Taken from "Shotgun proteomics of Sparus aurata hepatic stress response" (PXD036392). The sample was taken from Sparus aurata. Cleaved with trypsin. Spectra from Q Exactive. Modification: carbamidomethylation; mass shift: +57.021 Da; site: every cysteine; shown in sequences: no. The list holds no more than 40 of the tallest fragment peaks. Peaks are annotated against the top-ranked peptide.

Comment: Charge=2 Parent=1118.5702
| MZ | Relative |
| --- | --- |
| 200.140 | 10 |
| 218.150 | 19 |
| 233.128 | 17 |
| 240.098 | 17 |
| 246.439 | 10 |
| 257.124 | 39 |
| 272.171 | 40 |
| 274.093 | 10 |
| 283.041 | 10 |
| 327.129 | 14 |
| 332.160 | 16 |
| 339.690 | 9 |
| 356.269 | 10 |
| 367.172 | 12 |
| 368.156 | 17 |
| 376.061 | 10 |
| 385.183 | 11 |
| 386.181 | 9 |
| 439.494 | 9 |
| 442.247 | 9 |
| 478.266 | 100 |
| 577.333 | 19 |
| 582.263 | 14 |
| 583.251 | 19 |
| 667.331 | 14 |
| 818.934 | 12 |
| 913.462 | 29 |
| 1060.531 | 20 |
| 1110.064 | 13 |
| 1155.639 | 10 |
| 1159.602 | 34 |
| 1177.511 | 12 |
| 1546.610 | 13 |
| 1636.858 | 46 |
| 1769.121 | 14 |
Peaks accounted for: 478.266 -> y4; 1636.858 -> y14; 257.124 -> b2; 583.251 -> b5-NH3; 218.150 -> y2; 577.333 -> y5; 240.098 -> b2-NH3; 368.156 -> b3-NH3; 332.160 -> internal-PYA; 582.263 -> b5-H2O; 667.331 -> internal-PPTLEE; 367.172 -> b3-H2O; 818.934 -> y14(2+); 385.183 -> b3; 200.140 -> y2-H2O
Proposed sequence: QQQQSPPTLEEFVFVPYAK
Probability: 90%
Runners-up: n/a
PTMs: none
Formula: C104H154N24O31
Calculated monoisotopic mass: 2235.1212 Da
Precursor error: +2.1 ppm
Share of listed intensity explained: 55%
Bond coverage: 6 of 18
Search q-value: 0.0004
Protein: Fatty acid synthase (FASN, A0A671VFH0)
Location: 1110-1128
Species: Sparus aurata